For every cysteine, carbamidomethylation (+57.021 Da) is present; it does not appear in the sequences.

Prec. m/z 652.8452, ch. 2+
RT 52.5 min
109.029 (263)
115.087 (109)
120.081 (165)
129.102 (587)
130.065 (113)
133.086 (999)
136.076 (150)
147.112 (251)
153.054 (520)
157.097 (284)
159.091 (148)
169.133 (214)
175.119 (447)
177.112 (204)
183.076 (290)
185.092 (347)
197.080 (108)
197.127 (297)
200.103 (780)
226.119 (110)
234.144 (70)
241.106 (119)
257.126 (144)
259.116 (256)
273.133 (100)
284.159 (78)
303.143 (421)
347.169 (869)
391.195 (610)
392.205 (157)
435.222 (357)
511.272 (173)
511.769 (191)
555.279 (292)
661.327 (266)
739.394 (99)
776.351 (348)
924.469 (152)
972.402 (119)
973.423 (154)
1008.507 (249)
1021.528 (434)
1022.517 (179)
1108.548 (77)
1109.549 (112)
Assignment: VPSPGQAIYSASK 99%
Molecular formula: C58H93N15O19
Calculated mass: 1303.6772 Da
Precursor mass error: -1.0 ppm
Matched intensity: 25%
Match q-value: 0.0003
Measured neutral mass: 1303.676 Da
Residues whose order the peaks leave open: V1-P2, G5-Q6, A7-I8, Y9-A11
Marked peaks:
- y1-18, 129.102
- imm. Y, 136.076
- y1, 147.112
- a2, 169.133
- b2, 197.127
- y2, 234.144
- b3, 284.159
- y10^2+, 511.272
- y10^2+ M+1, 511.769
- y5, 555.279
- y7, 739.394
- y9, 924.469
- y10, 1021.528
- y11, 1108.548

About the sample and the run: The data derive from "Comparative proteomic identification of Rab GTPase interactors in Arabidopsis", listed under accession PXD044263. The sample was taken from Arabidopsis thaliana. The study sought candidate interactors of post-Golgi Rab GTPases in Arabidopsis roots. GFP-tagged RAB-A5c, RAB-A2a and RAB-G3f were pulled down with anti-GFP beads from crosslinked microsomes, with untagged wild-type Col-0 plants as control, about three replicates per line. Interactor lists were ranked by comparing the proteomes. Sample details: strain: Col-0; material: roots; treatment: naphthyl acetic acid; dose: 5 µM; time: 3 days after treatment (17 days growth); medium: 0.3x Murashige and Skoog, 1% sucrose, liquid; extract: anti-GFP co-immunoprecipitation of crosslinked microsomes. Proteins were subjected to digestion with trypsin. Instrument for these spectra: Q Exactive.